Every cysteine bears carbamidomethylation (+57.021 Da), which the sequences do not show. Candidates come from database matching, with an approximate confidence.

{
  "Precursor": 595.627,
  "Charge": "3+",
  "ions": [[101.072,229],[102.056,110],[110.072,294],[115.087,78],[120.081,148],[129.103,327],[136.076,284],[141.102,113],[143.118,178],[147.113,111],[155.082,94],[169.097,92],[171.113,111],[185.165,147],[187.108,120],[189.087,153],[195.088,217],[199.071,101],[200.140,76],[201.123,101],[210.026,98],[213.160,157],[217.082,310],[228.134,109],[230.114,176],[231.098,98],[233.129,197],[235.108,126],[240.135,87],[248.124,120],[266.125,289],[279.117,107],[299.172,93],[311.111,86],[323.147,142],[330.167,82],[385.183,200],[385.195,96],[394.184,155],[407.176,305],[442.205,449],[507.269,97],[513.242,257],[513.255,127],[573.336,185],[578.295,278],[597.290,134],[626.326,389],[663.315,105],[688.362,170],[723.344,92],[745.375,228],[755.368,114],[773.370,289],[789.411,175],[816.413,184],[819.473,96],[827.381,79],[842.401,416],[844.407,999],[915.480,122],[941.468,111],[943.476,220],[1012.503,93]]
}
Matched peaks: 248.12 (y2+), 385.18 (y3+), 442.21 (y4+), 513.24 (y5+), 626.33 (y6+), 755.37 (y7+), 842.40 (y8+), 941.47 (y9+), 1012.50 (y10+), 385.20 (b3+), 513.26 (b4+), 773.37 (b6+), 844.41 (b7+), 943.48 (b8+), 102.06 (y1-H2O+), 230.11 (y2-H2O+), 231.10 (y2-NH3+), 827.38 (b7-NH3+), 745.38 (a6+), 816.41 (a7+), 915.48 (a8+), 143.12 (int. AV-CO), 169.10 (int. VS-H2O), 171.11 (int. AV), 187.11 (int. VS), 189.09 (int. SE-CO), 195.09 (int. GH), 199.07 (int. SE-H2O), 217.08 (int. SE), 235.11 (int. YA), 266.13 (int. HQ), 323.15 (int. GHQ), 330.17 (int. SEL), 394.18 (int. AGHQ), 101.07 (Q immonium), 110.07 (H immonium), 136.08 (Y immonium)
Matches:
  NNRQPYAVSELAGHQT (99%)
PTMs: none
Calculated monoisotopic mass: 1783.8602 Da
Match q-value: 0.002
Peptide ends: one end was not made by the enzyme
Residues whose order the peaks leave open: N1-R3, P5-Y6, Q15-T16

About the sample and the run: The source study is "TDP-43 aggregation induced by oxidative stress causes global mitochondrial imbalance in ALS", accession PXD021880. The sample analysed here came from Mus musculus. Digestion was done with trypsin. Instrument of acquisition: Q Exactive HF. Fragments with a clear isotope pattern were recalculated as singly charged ions.